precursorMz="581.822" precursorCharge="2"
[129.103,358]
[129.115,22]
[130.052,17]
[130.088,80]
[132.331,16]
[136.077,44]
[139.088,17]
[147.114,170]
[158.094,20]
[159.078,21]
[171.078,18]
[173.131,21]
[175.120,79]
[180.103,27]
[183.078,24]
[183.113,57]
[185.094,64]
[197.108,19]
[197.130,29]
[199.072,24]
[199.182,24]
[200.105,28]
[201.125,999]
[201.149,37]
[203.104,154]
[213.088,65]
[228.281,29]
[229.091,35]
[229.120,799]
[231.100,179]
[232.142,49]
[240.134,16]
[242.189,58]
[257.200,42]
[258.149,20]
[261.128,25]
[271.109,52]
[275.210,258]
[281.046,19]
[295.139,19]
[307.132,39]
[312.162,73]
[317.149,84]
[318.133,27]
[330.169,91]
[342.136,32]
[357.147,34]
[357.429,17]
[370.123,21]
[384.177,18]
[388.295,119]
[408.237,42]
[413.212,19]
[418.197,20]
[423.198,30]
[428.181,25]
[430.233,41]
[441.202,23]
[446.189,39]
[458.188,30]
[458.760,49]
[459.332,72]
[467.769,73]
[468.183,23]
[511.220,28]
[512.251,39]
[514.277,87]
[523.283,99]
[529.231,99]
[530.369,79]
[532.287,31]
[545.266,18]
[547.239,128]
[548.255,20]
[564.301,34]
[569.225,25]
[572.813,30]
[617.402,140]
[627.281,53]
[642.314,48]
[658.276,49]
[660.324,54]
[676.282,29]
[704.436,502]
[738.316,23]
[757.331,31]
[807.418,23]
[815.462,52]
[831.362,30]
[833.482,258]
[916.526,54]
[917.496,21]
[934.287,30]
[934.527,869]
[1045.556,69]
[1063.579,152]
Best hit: VETESSAAIKK - almost certain
Calculated mass: 1161.6241 Da | Protein match: Probable arginine--tRNA ligase, cytoplasmic (101737924, A0A8R1WK71) | Location: 66-76 | Protein's organism: Bombyx mori | Measured neutral mass: 1161.629 Da | Residues whose order the peaks leave open: none
Ion assignments: {"129.103": "y1-H2O", "130.088": "y1-NH3", "147.114": "y1", "159.078": "internal-SA", "201.125": "a2", "203.104": "internal-ET-CO", "213.088": "internal-ET-H2O", "229.120": "b2", "231.100": "internal-ET", "242.189": "internal-IK", "257.200": "y2-H2O", "275.210": "y2", "312.162": "b3-H2O", "317.149": "internal-SSAA", "318.133": "internal-TES", "330.169": "b3", "388.295": "y3", "408.237": "y8-H2O++", "441.202": "b4-H2O", "458.760": "y9-H2O++", "459.332": "y4", "467.769": "y9++", "523.283": "y10-H2O++", "530.369": "y5", "532.287": "y10++", "572.813": "parent-H2O++", "617.402": "y6", "704.436": "y7", "815.462": "y8-H2O", "833.482": "y8", "917.496": "y9-NH3", "934.527": "y9", "1045.556": "y10-H2O", "1063.579": "y10"}

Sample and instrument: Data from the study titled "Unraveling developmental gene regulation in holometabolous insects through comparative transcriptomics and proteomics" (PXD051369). Sampled organism(s): Bombyx mori. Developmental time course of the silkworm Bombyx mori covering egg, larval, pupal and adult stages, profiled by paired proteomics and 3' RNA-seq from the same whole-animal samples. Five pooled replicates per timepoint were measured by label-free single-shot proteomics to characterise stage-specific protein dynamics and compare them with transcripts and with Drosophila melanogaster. Recorded for this sample: material: whole animal; time: egg, freshly laid (white); stage: egg. Cleaved with trypsin. Tandem mass spectra were obtained on Orbitrap Exploris 480 by means of HCD fragmentation.